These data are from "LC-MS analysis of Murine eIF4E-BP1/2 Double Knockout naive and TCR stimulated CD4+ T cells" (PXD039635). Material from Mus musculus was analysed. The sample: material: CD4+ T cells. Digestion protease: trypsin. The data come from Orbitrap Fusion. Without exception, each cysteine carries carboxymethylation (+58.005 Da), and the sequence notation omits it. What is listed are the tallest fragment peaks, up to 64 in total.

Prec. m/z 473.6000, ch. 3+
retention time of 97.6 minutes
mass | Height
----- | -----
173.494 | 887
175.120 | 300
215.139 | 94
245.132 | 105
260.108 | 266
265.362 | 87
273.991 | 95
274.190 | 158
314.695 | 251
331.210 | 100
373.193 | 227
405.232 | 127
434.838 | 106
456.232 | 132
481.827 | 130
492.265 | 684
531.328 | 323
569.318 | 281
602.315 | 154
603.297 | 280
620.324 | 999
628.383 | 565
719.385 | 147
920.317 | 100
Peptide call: MQLLTLVQSMVR (99%)
Modified residues: none; Elemental formula: C61H111N17O17S2; Theoretical neutral mass: 1417.7785 Da; Cleavages seen: 8 of 11; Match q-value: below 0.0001; Protein match: GTPase IMAP family member 4 (Gimap4, Q99JY3); Location: 203-214
What each peak is:
y1 +R: 175.120
y2 +V: 274.190
y3 +M: 405.232
y4 +S: 492.265
y5 +Q: 620.324
y6 +V: 719.385
b2 +MQ: 260.108
b3 +L: 373.193
y5-H2O: 602.315
y5-NH3: 603.297
b5-H2O: 569.318
internal LT: 215.139